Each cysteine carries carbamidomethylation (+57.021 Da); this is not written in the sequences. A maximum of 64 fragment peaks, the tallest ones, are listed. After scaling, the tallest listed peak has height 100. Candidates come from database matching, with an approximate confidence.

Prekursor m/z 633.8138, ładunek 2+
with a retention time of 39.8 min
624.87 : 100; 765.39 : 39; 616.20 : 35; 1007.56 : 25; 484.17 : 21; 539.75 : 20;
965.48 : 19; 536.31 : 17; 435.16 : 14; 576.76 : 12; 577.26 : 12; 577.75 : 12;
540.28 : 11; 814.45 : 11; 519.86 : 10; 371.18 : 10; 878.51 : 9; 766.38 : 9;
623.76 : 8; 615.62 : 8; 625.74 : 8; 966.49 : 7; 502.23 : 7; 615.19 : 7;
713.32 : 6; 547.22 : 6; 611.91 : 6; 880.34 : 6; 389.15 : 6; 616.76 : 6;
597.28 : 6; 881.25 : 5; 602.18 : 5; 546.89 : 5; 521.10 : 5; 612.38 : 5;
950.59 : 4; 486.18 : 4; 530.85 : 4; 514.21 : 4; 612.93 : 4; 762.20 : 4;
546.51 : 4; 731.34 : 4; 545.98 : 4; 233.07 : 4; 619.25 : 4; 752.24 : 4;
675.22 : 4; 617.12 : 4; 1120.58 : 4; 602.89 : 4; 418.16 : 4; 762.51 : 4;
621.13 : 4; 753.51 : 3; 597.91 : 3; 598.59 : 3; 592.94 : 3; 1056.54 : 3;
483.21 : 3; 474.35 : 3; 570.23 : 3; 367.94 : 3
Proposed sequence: GMLSIQTTCQK, 0.99
Calculated monoisotopic mass: 1265.6108 Da; Precursor error: +1.8 ppm; Share of listed intensity explained: 53%; Cleavages seen: 7 of 10; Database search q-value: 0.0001; Precursor neutral mass: 1265.613 Da
Interpreted peaks: 624.87 = precursor-H2O++; 765.39 = y6; 484.17 = b5-H2O; 539.75 = y9++; 965.48 = y8; 536.31 = y4; 435.16 = y3; 814.45 = b8-H2O; 371.18 = b4-H2O; 878.51 = y7; 766.38 = y6 isotope; 966.49 = y8 isotope; 502.23 = b5; 713.32 = b7-H2O; 389.15 = b4; 612.38 = b6-H2O; 731.34 = b7; 619.25 = y5-H2O; 1120.58 = b10; 418.16 = y3-NH3; 483.21 = y8++

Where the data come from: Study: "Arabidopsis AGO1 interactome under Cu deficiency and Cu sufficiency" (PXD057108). The sample comes from Arabidopsis thaliana. Conditions of this sample: strain: Col-0; material: seedlings; time: 12 days growth; extract: Strep-Tactin affinity purification of TST-AGO1 complexes. Proteins were proteolysed with trypsin. Data were collected with CID fragmentation on Orbitrap Fusion. The fragment scans are low resolution (about ±0.5 m/z).